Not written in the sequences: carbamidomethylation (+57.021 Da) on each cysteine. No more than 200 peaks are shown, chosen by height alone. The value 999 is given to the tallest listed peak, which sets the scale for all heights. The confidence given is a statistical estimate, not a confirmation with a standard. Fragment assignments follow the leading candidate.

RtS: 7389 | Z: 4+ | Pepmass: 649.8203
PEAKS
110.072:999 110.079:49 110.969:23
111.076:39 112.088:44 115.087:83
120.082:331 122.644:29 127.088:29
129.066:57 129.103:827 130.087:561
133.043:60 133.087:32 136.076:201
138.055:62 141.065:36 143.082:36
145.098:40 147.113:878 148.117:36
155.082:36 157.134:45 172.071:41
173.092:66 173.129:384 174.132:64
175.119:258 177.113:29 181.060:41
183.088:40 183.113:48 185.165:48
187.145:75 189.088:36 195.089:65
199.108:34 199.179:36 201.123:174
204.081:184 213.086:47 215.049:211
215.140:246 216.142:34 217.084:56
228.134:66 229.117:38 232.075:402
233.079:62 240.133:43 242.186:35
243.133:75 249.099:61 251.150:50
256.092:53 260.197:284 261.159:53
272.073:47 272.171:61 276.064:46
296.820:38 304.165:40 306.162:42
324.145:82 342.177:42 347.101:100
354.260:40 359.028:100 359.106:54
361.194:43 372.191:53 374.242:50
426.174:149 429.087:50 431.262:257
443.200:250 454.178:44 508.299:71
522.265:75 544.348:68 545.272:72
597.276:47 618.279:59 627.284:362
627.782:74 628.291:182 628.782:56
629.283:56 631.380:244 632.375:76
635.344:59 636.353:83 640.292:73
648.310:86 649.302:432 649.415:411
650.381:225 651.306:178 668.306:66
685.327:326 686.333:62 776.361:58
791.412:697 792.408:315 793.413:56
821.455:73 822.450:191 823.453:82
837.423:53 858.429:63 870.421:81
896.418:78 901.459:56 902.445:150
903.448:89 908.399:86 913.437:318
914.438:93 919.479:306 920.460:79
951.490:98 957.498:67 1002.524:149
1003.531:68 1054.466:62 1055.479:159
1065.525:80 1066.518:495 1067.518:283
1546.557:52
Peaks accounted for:
m/z 147.113: y1
m/z 260.197: y2
m/z 374.242: y3
m/z 431.262: y4
m/z 544.348: y5
m/z 631.380: y6
m/z 791.412: y7
m/z 919.479: y8
m/z 443.200: b3
m/z 685.327: b5
m/z 913.437: b7
m/z 129.103: y1-H2O
m/z 130.087: y1-NH3
m/z 242.186: y2-H2O
m/z 901.459: y8-H2O
m/z 902.445: y8-NH3
m/z 426.174: b3-NH3
m/z 668.306: b5-NH3
m/z 896.418: b7-NH3
m/z 172.071: int GN
m/z 173.129: int SL-CO
m/z 183.113: int SL-H2O
m/z 201.123: int SL
m/z 215.140: int LE-CO
m/z 228.134: int NL
m/z 229.117: int DL
m/z 243.133: int LE
m/z 372.191: int SLGN
m/z 110.072: imm. H
m/z 112.088: imm. R-NH3
m/z 133.043: imm. C(cam)
m/z 111.076: imm. H isotope
m/z 148.117: y1 isotope
m/z 174.132: int SL-CO isotope
m/z 216.142: int LE-CO isotope
m/z 686.333: b5 isotope
m/z 792.408: y7 isotope
m/z 793.413: y7 2nd isotope
m/z 903.448: y8-NH3 isotope
m/z 914.438: b7 isotope
Best hit: [Carbamyl]-RQDLEVEVRDEQHQCSLGNLK - confident
PTMs: carbamylation on the N-terminus
Elemental formula: C105H174N36O39S
Intensity explained: 49%
Bonds covered: 11 of 20

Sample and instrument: Species sampled: Homo sapiens. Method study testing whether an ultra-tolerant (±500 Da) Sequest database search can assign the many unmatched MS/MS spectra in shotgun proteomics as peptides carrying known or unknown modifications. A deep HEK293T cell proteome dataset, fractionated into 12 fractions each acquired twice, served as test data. The sample: strain: HEK293T; material: cells; method: Q Exactive, data-dependent MS/MS. Digest: trypsin. Fragmentation mode: HCD.